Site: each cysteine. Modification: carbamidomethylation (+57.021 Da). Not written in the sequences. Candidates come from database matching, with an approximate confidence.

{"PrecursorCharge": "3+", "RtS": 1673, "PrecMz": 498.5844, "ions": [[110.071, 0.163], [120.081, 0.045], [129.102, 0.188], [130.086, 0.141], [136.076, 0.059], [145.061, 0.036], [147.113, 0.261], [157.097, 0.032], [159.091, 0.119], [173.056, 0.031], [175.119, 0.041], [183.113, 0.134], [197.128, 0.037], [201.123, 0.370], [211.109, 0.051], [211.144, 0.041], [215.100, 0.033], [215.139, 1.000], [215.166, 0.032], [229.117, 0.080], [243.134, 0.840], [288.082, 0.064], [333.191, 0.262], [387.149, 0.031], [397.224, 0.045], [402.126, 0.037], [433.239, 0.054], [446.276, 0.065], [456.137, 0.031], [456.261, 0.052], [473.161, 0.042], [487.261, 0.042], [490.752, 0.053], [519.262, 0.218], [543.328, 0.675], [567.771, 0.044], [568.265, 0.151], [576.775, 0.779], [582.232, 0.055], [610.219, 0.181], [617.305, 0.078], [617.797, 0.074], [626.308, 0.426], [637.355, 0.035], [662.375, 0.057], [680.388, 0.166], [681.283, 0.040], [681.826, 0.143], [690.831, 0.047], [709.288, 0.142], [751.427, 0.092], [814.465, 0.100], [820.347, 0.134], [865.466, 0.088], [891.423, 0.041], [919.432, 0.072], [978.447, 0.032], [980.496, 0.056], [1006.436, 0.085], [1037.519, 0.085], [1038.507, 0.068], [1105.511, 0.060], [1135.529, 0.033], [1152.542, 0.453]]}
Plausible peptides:
- IEVN[Deamidated]GDNAHPLWK | near certain
PTMs: deamidation on N4
Formula: C67H100N18O21
Monoisotopic mass: 1492.7310 Da
Error: +0.2 ppm
Intensity explained: 81%
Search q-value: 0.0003
Observed mass: 1492.731 Da
Fragment matches: 147.113 is y(1), 333.191 is y(2), 446.276 is y(3), 543.328 is y(4), 680.388 is y(5), 751.427 is y(6), 865.466 is y(7), 433.239 is y(7)++, 980.496 is y(8), 490.752 is y(8)++, 1037.519 is y(9), 519.262 is y(9)++, 1152.542 is y(10), 576.775 is y(10)++, 626.308 is y(11)++, 690.831 is y(12)++, 243.134 is b(2), 129.102 is y(1)-H2O, 130.086 is y(1)-NH3, 567.771 is y(10)-H2O++, 568.265 is y(10)-NH3++, 617.305 is y(11)-H2O++, 617.797 is y(11)-NH3++, 681.826 is y(12)-H2O++, 215.139 is a(2), 145.061 is internal N[Deamidated]G-CO, 173.056 is internal N[Deamidated]G, 201.123 is internal EV-CO, 211.109 is internal EV-H2O, 211.144 is internal PL, 229.117 is internal EV, 288.082 is internal N[Deamidated]GD, 387.149 is internal VN[Deamidated]GD, 397.224 is internal PLW, 402.126 is internal N[Deamidated]GDN, 110.071 is Imm-H, 159.091 is Imm-W

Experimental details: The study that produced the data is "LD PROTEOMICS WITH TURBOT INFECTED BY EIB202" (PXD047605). Organism: Scophthalmus maximus. The peptides result from digestion with trypsin. These are HCD spectra acquired on Q Exactive HF.